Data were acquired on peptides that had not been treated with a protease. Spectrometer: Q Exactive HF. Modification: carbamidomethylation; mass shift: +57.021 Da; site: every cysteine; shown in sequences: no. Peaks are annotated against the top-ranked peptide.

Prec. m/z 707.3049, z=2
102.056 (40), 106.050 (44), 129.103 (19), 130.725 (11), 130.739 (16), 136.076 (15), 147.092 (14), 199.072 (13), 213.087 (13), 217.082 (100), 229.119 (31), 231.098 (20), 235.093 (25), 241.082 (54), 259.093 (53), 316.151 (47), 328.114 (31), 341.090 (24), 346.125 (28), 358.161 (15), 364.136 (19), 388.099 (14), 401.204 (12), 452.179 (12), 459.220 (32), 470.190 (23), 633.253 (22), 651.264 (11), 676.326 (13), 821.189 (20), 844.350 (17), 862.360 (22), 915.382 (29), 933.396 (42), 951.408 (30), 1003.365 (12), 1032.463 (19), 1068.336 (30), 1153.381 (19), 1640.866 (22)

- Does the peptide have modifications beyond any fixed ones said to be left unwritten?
  None.

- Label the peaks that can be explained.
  [(106.050, "y1"), (235.093, "y2"), (364.136, "y3"), (259.093, "b2"), (651.264, "b5"), (951.408, "b8"), (217.082, "y2-H2O"), (346.125, "y3-H2O"), (241.082, "b2-H2O"), (470.190, "b4-H2O"), (633.253, "b5-H2O"), (862.360, "b7-H2O"), (933.396, "b8-H2O"), (1032.463, "b9-H2O"), (102.056, "a1"), (231.098, "a2"), (229.119, "VE internal"), (358.161, "VEE internal"), (401.204, "TAVE internal"), (136.076, "Imm-Y")]

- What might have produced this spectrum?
  EETQYQTAVEES (99%)

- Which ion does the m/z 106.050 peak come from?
  Peak m/z 106.050 -> y1: the last residue (S), charge 1+.

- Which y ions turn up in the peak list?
  y1, y2 and y3.